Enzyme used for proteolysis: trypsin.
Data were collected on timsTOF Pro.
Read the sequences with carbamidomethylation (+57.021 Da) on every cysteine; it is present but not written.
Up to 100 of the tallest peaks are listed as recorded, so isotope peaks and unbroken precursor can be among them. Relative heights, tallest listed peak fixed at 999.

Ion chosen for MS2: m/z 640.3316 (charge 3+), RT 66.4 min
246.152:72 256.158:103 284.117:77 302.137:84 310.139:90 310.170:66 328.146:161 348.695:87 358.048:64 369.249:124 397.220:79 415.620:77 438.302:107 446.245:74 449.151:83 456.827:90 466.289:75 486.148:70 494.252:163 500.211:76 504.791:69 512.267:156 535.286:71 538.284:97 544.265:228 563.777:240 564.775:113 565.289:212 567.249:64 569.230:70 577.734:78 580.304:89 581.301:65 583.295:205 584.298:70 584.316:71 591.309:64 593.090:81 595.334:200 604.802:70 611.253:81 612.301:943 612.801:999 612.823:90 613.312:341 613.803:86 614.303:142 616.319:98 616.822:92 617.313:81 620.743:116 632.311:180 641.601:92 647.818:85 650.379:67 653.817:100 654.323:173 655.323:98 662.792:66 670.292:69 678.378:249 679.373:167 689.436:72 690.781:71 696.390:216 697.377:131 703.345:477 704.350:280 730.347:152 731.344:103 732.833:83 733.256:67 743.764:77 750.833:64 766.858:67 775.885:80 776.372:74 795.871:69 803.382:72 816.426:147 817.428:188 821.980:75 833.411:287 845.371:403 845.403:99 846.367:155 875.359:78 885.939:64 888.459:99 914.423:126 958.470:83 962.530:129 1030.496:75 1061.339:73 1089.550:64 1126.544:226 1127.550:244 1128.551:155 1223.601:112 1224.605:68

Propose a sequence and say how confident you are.
LAALPETPPAIDWAYYK (prob. 99%)

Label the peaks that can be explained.
- 612.80: y(10)++ iso1
- 612.30: y(10)++
- 845.37: y(6)+
- 678.38: b(7)-H2O+
- 1127.55: y(9)+ iso1
- 563.78: y(9)++
- 544.27: y(4)+
- 1126.54: y(9)+
- 696.39: b(7)+
- 595.33: b(6)+
- 654.32: y(11)-NH3++
- 494.25: internal PPAID
- 328.15: internal PET
- 846.37: y(6)+ iso1
- 1128.55: y(9)+ iso2
- 730.35: y(5)+
- 369.25: b(4)+
- 1223.60: y(10)+
- 438.30: a(5)+
- 731.34: y(5)+ iso1
- 256.16: b(3)+
- 653.82: y(11)-H2O++
- 310.14: internal PET-H2O
- 958.47: y(7)+
- 775.89: y(13)++
- 466.29: b(5)+
- 1224.61: y(10)+ iso1
- 766.86: y(13)-H2O++
- 310.17: y(2)+

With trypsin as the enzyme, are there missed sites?
Missed sites: 0.

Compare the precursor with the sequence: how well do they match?
The m/z should be 640.3365 in theory, so the error is -7.6 ppm.

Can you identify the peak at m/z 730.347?
m/z 730.347, ion y(5)+, the last 5 residues (WAYYK), charge 1+.

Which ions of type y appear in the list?
y2, y4, y5, y6, y7, y9, y10 and y13.